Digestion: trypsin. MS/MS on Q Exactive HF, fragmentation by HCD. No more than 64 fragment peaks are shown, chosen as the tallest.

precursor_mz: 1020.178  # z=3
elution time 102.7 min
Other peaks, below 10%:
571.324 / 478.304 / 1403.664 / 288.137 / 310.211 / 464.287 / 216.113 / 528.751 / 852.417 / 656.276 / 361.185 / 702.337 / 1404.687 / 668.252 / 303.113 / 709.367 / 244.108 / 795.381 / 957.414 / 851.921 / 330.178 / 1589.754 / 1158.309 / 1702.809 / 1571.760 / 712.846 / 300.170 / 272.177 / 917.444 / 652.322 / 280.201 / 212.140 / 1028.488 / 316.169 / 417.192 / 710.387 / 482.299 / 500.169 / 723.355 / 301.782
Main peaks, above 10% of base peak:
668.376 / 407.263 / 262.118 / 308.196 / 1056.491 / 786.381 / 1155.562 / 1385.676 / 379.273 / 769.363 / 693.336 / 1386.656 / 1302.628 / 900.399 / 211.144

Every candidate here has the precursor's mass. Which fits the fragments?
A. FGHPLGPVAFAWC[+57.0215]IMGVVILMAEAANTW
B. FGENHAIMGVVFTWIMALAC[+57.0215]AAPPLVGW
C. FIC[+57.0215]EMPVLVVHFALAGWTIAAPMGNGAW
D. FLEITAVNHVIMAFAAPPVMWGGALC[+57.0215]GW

B, FGENHAIMGVVFTWIMALAC[+57.0215]AAPPLVGW. Count of matched b and y ions: 0 for A, 18 for B, 0 for C and 1 for D.

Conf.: almost certain, 99%
Ions assigned: 668.376 (y6), 407.263 (int PPLV), 262.118 (y2), 308.196 (int PPL), 1056.491 (b10), 786.381 (b14-H2O++), 1155.562 (b11), 1385.676 (b13-H2O), 769.363 (b7), 693.336 (b13-H2O++), 1386.656 (b13-NH3), 1302.628 (b12), 900.399 (b8), 211.144 (int PL), 571.324 (y5), 1403.664 (b13), 288.137 (int MGV), 310.211 (int PLV), 464.287 (int PPLVG), 528.751 (b10++), 852.417 (b15++ iso1), 656.276 (b6), 361.185 (y3), 702.337 (b13++), 303.113 (int AC[+57.0215]A), 244.108 (y2-H2O), 795.381 (b14++), 957.414 (b9), 851.921 (b15++), 1589.754 (b14), 1571.760 (b14-H2O), 300.170 (int WI), 272.177 (int WI-CO), 917.444 (b16++), 316.169 (int AIM)